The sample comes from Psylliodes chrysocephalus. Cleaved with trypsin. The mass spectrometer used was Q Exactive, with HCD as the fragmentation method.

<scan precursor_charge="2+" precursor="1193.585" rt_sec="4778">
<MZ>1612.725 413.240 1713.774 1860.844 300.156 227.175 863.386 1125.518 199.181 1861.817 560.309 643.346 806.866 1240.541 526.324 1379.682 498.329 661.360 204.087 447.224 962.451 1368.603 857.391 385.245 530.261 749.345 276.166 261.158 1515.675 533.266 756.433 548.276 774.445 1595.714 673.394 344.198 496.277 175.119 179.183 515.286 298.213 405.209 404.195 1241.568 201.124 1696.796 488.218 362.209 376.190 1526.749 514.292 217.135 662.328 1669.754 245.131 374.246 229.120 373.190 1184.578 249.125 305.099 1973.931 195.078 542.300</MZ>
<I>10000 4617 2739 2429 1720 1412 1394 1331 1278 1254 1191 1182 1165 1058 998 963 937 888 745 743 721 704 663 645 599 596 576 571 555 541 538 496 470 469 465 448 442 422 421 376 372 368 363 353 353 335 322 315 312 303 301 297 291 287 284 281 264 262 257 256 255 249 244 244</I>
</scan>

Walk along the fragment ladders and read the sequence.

Converting the precursor at m/z 1193.585 (2+) to neutral mass gives 2385.155 Da.

We read the y series from the C-terminus, starting from water plus a proton (19.018):
y1 175.119: +156.101 = R
y2 276.166: +101.047 = T
y3 405.209: +129.043 = E
y4 533.266: +128.057 = Q
y6 749.345: +216.079 = a gap (could be D + T, or E + S, in either order)
y7 863.386: +114.041 = N
y8 962.451: +99.065 = V
y9 1125.518: +163.067 = Y
y10 1240.541: +115.023 = D
y11 1368.603: +128.062 = Q
y12 1515.675: +147.072 = F
y13 1612.725: +97.050 = P
y14 1713.774: +101.049 = T
y15 1860.844: +147.070 = F
y16 1973.931: +113.087 = L/I
Beyond the last y ion, up to the whole peptide (MH+): 412.23 = a gap that this step does not resolve

b-ion series, N-terminus onward, starting at 1.007 (a proton):
b2 227.175: +226.168 = possibly L/I + L/I
b3 298.213: +71.038 = A
b4 413.240: +115.027 = D
b5 526.324: +113.084 = L/I
b6 673.394: +147.070 = F
b7 774.445: +101.051 = T

Result: [226.168 Da]ADLFTPFQDYVN[216.079 Da]QETR, incomplete where a mass is shown. L = Leu or Ile.

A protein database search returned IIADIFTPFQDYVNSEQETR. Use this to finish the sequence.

Gap 226.168 -> II (226.168)
Gap 216.079 -> SE (216.075)
The peptide's calculated mass is 2385.149 Da.

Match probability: 99%
Interpreted peaks: y1 at 175.119, a2 at 199.181, int. DI-CO at 201.124, int. PF-CO at 217.135, b2 at 227.175, int. DI at 229.120, int. PF at 245.131, int. FT at 249.125, int. IF at 261.158, y2 at 276.166, b3 at 298.213, int. IAD at 300.156, int. IFT-H2O at 344.198, int. IFT at 362.209, int. PFQ at 373.190, int. DIF at 376.190, a4 at 385.245, y3 at 405.209, b4 at 413.240, int. ADIF at 447.224, a5 at 498.329, b5 at 526.324, y4 at 533.266, b6 at 673.394, y6 at 749.345, b7-H2O at 756.433, b7 at 774.445, y13²⁺ at 806.866, y14²⁺ at 857.391, y7 at 863.386, y8 at 962.451, y9 at 1125.518, precursor-H2O²⁺ at 1184.578, y10 at 1240.541, y11 at 1368.603, y12 at 1515.675, y13-NH3 at 1595.714, y13 at 1612.725, y14 at 1713.774, y15 at 1860.844, y16 at 1973.931